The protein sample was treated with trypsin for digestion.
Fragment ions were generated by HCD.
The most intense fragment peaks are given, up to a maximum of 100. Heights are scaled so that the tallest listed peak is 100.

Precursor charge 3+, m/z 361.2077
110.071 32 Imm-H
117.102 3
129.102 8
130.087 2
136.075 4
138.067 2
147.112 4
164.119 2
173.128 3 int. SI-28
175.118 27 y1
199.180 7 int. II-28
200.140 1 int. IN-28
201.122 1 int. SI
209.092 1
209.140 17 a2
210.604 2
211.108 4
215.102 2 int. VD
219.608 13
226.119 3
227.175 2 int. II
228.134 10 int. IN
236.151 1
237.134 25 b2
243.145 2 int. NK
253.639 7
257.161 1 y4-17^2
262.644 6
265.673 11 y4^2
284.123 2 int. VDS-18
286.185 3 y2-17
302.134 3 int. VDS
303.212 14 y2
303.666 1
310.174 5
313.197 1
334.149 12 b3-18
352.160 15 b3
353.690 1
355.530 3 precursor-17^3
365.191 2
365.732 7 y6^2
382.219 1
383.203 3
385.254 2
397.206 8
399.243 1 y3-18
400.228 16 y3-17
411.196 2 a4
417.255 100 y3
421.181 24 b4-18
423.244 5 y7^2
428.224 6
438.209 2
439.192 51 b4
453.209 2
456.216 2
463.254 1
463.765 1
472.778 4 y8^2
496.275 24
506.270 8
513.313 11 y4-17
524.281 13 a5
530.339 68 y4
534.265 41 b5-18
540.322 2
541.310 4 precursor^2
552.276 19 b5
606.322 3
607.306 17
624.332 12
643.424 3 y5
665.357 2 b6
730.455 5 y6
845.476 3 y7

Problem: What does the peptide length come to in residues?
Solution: Residues: 9.

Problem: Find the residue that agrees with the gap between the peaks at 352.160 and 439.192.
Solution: gap=87.032; residue=serine (S); residue mass=87.032

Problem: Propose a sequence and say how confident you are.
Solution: HVDSIINKR
How sure: firm, 99%

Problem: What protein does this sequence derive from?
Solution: MAP7 domain-containing protein 1 (MAP7D1, Q3KQU3), residues 261 to 269.

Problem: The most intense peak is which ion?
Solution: Peak m/z 417.255 -> y3: the last 3 residues (NKR), charge 1+.

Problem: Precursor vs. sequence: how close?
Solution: Expected m/z 361.2086; deviation -2.5 ppm.